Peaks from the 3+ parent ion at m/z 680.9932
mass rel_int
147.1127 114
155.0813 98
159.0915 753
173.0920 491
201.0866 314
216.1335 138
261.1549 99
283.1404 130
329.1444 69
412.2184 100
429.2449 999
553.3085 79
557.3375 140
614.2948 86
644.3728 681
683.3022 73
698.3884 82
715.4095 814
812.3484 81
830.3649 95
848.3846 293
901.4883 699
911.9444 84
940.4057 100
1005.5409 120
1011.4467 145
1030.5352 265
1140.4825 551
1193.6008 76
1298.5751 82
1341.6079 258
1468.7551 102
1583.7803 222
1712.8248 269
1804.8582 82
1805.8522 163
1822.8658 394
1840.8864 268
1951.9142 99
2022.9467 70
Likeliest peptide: AEQEDKFYEWASKPANK (99%)
PTMs: none | Theoretical neutral mass: 2039.9589 Da | Precursor error: -0.5 ppm | Protein match: Dipeptidyl-peptidase (SAMN05444388_103407, A0A1M5LBB3) | Species: Flavobacterium johnsoniae | Order taken from the database: A1-E2, K6-F7, P14-A15
Peak assignments: y1 = 147.1127, imm W = 159.0915, a2 = 173.0920, b2 = 201.0866, int. SK = 216.1335, y2 = 261.1549, int. PAN = 283.1404, b3 = 329.1444, y4-NH3 = 412.2184, y4 = 429.2449, y5 = 557.3375, y6 = 644.3728, b6-H2O = 683.3022, y7-NH3 = 698.3884, y7 = 715.4095, b7-H2O = 830.3649, b7 = 848.3846, y8 = 901.4883, y15-H2O 2+ = 911.9444, b8 = 1011.4467, y9 = 1030.5352, b9 = 1140.4825, y10 = 1193.6008, y12 = 1468.7551, y13 = 1583.7803, y14 = 1712.8248, y15-H2O = 1822.8658, y15 = 1840.8864, y16-H2O = 1951.9142

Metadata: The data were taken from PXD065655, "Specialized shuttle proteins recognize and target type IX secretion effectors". Organism: Flavobacterium johnsoniae. Cells cross-linked with DSSO, lysed in DDM, anti-GFP agarose pull-down, short SDS-PAGE stacking, in-gel trypsin digest; nanoLC C18 50 cm, Q Exactive Plus, data-dependent top-10 HCD, label-free quantification. Conditions of this sample: strain: CJ1827 (streptomycin-resistant derivative of ATCC 17061); material: cell lysate; medium: Casitone Yeast Extract (CYE); extract: anti-GFP co-immunoprecipitation after DSSO cross-linking. The sample was digested using trypsin. Instrument = Q Exactive Plus. Where isotope peaks gave a fragment's charge, it was converted to its singly charged m/z.